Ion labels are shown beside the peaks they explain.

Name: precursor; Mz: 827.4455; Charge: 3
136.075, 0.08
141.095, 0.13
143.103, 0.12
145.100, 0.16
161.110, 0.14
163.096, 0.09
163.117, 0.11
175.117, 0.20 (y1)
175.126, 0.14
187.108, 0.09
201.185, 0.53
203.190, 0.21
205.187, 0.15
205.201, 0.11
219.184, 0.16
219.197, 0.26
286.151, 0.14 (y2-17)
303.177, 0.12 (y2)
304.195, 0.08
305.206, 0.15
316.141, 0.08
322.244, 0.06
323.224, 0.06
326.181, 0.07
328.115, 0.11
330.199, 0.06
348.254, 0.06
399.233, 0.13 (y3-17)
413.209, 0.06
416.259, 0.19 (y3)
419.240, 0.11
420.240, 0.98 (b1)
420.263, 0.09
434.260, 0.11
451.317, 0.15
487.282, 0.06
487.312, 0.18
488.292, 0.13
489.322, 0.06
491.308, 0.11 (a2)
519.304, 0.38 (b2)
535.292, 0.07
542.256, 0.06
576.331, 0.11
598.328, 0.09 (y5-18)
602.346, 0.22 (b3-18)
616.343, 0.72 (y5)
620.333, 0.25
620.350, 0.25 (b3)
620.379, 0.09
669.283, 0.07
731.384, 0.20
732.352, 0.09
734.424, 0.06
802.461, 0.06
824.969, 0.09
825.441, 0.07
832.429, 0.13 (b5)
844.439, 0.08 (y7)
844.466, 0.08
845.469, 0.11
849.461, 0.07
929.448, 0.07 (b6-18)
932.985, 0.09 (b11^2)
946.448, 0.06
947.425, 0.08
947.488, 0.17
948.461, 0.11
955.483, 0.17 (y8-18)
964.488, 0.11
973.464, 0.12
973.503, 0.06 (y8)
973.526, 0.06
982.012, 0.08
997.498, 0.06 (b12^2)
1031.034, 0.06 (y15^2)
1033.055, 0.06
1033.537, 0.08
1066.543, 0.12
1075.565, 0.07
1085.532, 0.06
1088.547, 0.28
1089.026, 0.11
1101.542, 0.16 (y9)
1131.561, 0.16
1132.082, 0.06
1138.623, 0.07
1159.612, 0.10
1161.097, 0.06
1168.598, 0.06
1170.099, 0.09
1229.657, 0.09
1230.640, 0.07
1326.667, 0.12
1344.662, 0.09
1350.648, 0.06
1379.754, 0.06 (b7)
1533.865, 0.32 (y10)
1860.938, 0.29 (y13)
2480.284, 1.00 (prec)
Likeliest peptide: (+304.21)-DVTPDDK(+304.21)QELDEALQR (confidence 99%)
Chemical formula: C91[13C]14H174N28[15N]2O38; Precursor error: +5.3 ppm; Bond coverage: 13 of 15; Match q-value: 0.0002; Precursor neutral mass: 2479.315 Da; Stretches of unproven order: P4-D5, L10-D11

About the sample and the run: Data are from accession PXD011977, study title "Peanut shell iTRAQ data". Origin (species): Arachis hypogaea. Enzyme: trypsin. Acquisition instrument: TripleTOF 5600.